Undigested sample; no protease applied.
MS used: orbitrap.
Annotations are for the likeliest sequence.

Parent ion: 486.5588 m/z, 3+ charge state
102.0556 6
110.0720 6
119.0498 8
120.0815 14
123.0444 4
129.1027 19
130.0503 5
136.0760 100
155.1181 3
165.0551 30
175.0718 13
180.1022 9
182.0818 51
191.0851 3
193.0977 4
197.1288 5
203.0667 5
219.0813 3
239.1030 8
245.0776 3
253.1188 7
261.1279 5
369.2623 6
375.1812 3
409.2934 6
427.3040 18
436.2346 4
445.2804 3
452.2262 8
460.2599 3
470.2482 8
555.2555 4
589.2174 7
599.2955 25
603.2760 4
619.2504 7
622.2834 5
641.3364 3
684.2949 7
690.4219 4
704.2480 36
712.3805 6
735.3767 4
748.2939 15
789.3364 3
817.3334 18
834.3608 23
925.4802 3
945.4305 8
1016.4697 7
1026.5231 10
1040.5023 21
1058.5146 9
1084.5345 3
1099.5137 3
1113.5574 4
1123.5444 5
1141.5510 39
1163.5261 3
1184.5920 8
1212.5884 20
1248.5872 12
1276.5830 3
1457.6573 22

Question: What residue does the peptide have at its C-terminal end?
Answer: Tyrosine, i.e. Y.

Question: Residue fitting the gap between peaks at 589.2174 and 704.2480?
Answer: They sit 115.0306 apart, and that matches aspartate (D) (residue mass 115.0269).

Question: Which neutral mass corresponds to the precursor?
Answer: 1456.655 Da, i.e. (m/z − 1.00728) × 3.

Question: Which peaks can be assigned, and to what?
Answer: 182.0818 = y1 +Y, 253.1188 = y2 +A, 641.3364 = y5 +KLM[+15.9949], 203.0667 = b2 +DS, 589.2174 = b5 +DRD, 704.2480 = b6 +D, 817.3334 = b7 +L, 945.4305 = b8 +K, 1058.5146 = b9 +L, 603.2760 = b10^2+ +M[+15.9949], 1276.5830 = b11 +A, 690.4219 = y6-CH4SO, 1123.5444 = y9-NH3, 1040.5023 = b9-H2O, 1141.5510 = b10-CH4SO, 1212.5884 = b11-CH4SO, 175.0718 = a2, 789.3364 = a7, 1248.5872 = a11, 1457.6573 = p, 191.0851 = int(M[+15.9949]A-CO), 219.0813 = int(M[+15.9949]A), 261.1279 = int(LM[+15.9949]), 460.2599 = int(KLM[+15.9949]A), 136.0760 = imm. Y

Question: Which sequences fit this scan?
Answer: DSDRDDLKLM[+15.9949]AY (0.99)
Probable second peptide in the scan: RM[+15.9949]AEDELFNRY, charge 3, m/z 487.23; its peaks: 375.1812 = b3, 452.2262 = y3, 599.2955 = y4, 619.2504 = b5, 712.3805 = y5, 748.2939 = b6